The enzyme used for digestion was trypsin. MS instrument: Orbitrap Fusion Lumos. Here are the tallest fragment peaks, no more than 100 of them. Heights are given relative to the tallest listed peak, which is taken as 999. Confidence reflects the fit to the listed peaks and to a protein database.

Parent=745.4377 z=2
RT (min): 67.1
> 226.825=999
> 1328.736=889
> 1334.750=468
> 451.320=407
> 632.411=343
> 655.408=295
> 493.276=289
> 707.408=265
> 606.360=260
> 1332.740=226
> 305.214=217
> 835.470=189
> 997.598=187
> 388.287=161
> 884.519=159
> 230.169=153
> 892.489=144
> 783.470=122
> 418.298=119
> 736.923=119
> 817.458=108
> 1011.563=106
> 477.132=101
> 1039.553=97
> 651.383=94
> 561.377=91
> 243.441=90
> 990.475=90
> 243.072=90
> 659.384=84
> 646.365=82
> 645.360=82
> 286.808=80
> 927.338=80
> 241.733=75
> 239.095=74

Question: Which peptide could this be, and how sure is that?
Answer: [+304.2071]-GMLTQGFK[+304.2071], probability 99%

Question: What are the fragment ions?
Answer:
| m/z | ion |
|---|---|
| 305.214 | intact tag |
| 451.320 | y1 |
| 493.276 | b2 |
| 606.360 | b3 |
| 655.408 | y3 |
| 707.408 | b4 |
| 736.923 | parent-NH3 2+ |
| 783.470 | y4 |
| 817.458 | b5-H2O |
| 835.470 | b5 |
| 884.519 | y5 |
| 892.489 | b6 |
| 997.598 | y6 |
| 1011.563 | a7 |
| 1039.553 | b7 |

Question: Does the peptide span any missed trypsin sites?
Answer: No missed cleavages.

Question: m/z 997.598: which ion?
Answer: m/z 997.598: y6, the last 6 residues (LTQGFK), charge 1+.